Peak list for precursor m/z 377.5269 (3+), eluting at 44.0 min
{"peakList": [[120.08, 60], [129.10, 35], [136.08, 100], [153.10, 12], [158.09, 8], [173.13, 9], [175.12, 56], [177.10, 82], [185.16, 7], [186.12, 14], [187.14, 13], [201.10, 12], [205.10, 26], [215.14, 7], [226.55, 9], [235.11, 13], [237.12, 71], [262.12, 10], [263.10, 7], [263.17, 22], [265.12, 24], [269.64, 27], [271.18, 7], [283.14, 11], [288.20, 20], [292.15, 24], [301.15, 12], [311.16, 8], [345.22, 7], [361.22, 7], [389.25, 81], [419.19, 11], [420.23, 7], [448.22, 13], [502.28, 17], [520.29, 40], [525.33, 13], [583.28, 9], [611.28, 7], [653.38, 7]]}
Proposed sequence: GKDFYMTLR
Posterior probability: 0.99
Modifications: none | Theoretical neutral mass: 1129.5590 Da | Precursor error: -0.1 ppm | Cleavages seen: 7 of 8 | From protein: Glutamate--tRNA ligase (gltX, H9UAR2) | Location: 430-438 | Species: Fervidobacterium pennivorans | Neutral mass: 1129.559 Da | Residues the ladder does not order: G1-K2
What each peak is:
ion	m/z
F immonium	120.08
Y immonium	136.08
y1-17	158.09
y1	175.12
b2	186.12
internal TL-28	187.14
internal TL	215.14
internal DF-28	235.11
internal DF	263.10
y2-17	271.18
b3-18	283.14
y2	288.20
b3	301.15
y3	389.25
a4	420.23
b4	448.22
y4-18	502.28
y4	520.29
a5	583.28
b5	611.28

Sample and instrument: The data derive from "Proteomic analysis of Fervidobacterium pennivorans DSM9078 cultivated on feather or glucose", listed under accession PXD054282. This sample is of Fervidobacterium pennivorans DSM 9078 origin. Sample details: strain: DSM 9078; genome: CP003260. The protease used was trypsin. Analysis was carried out on Orbitrap Exploris 480.